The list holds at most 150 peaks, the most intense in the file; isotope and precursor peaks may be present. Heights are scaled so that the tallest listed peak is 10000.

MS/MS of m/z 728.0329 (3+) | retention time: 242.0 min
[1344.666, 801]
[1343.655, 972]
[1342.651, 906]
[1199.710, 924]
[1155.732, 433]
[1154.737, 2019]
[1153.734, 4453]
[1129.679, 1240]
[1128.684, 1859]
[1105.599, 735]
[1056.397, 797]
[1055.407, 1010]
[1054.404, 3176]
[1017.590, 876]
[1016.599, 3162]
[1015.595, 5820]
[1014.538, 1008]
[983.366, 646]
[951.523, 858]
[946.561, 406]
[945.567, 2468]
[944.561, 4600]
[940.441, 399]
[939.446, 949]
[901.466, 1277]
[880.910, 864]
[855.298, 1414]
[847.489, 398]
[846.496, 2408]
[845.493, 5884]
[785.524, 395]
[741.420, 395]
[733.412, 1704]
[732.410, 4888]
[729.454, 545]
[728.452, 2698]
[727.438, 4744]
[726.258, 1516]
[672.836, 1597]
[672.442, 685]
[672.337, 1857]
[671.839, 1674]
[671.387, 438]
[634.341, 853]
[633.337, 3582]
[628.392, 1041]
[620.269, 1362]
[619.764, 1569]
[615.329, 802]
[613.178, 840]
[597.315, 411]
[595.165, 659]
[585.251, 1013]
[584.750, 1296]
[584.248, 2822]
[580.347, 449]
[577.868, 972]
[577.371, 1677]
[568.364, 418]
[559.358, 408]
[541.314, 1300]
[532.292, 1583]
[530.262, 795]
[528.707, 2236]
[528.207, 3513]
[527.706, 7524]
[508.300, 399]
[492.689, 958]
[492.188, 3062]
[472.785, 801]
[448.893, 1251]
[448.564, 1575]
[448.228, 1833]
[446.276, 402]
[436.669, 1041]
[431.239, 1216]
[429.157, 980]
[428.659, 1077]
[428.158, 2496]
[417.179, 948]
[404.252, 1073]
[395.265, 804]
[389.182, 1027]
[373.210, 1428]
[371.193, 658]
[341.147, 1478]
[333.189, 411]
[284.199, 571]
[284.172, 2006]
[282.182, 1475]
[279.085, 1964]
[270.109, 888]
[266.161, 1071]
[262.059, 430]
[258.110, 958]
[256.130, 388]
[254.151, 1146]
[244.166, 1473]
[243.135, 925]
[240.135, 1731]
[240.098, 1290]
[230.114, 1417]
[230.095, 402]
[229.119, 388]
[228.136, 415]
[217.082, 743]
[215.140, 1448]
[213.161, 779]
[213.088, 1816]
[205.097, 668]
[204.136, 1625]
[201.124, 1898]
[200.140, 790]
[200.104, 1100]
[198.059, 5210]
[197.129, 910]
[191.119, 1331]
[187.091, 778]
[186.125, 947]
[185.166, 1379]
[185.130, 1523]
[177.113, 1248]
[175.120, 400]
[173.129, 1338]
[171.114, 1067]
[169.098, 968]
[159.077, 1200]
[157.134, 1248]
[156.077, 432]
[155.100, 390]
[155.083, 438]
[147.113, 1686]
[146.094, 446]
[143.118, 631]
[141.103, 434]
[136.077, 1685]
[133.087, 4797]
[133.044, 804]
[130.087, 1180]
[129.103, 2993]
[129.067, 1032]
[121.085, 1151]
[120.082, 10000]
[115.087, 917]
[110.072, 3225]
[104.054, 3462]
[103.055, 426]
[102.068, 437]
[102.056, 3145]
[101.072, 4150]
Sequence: M[Oxidation]MC[Carbamidomethyl]SSLEQALAVLVTTFHK (medium, 80%); alternatively MM[Oxidation]C[Carbamidomethyl]SSLEQALAVLVTTFHK (very low, 20%)
Protein's organism: Homo sapiens
Neutral mass: 2181.077 Da
Marked peaks for the first candidate: 147.113 y1; 284.172 y2; 431.239 y3; 532.292 y4; 633.337 y5; 732.410 y6; 845.493 y7; 944.561 y8; 472.785 y8^2; 1015.595 y9; 508.300 y9^2; 1128.684 y10; 1199.710 y11; 279.085 b2; 613.178 b5; 726.258 b6; 855.298 b7; 983.366 b8; 1054.404 b9; 129.103 y1-H2O; 130.087 y1-NH3; 266.161 y2-H2O; 615.329 y5-H2O; 595.165 b5-H2O; 284.199 LAV internal; 371.193 LEQ internal; 101.072 Q immonium; 102.056 E immonium; 104.054 M immonium; 110.072 H immonium; 120.082 F immonium; 133.044 C(cam) immonium; 121.085 F immonium iso1; 634.341 y5 iso1; 733.412 y6 iso1; 846.496 y7 iso1; 945.567 y8 iso1; 1016.599 y9 iso1; 1055.407 b9 iso1; 1129.679 y10 iso1

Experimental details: The sample was taken from Homo sapiens. Experimental condition: material: cell line; clinical group: cervical cancer; strain: ME180C13. enzyme=trypsin. Frag. method: HCD.